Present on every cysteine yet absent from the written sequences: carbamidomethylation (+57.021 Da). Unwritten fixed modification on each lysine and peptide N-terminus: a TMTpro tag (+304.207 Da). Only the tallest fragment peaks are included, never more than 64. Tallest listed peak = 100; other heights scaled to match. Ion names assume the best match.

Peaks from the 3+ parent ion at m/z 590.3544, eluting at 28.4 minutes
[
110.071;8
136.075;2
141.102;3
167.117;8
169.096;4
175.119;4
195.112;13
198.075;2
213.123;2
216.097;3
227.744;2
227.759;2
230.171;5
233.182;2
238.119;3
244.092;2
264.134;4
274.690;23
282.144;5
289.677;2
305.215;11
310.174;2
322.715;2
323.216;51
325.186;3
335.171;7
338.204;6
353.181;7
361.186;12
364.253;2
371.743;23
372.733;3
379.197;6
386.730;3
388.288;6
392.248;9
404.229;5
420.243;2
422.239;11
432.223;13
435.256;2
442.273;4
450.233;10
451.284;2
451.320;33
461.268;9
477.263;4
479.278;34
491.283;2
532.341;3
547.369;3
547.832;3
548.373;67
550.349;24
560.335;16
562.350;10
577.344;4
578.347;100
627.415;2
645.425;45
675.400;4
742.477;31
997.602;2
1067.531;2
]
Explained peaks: 451.320 -> y1 | 548.373 -> y2 | 274.690 -> y2^2+ | 645.425 -> y3 | 323.216 -> y3^2+ | 742.477 -> y4 | 371.743 -> y4^2+ | 997.602 -> y7 | 547.832 -> y8^2+ | 392.248 -> b1 | 479.278 -> b2 | 578.347 -> b3 | 675.400 -> b4 | 627.415 -> y3-H2O | 461.268 -> b2-H2O | 560.335 -> b3-H2O | 364.253 -> a1 | 451.284 -> a2 | 550.349 -> a3 | 141.102 -> AP-CO internal | 167.117 -> PP-CO internal | 169.096 -> AP internal | 195.112 -> PP internal | 264.134 -> PPS-H2O internal | 282.144 -> PPS internal | 353.181 -> PPSA internal | 379.197 -> PPPS internal | 450.233 -> PPPSA internal | 305.215 -> cleaved tag
Assignment: SSVPPPSAPPPK
Estimated probability: 99%
Molecular formula: C69[13C]14H135N15[15N]4O22 | Theoretical neutral mass: 1768.0380 Da | Precursor error: +1.9 ppm | Share of listed intensity explained: 79% | Bond coverage: 9 of 11 | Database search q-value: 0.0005

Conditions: Species sampled: Homo sapiens. Sample conditions: material: cells. Cleaved with trypsin. Fragmentation was done with HCD.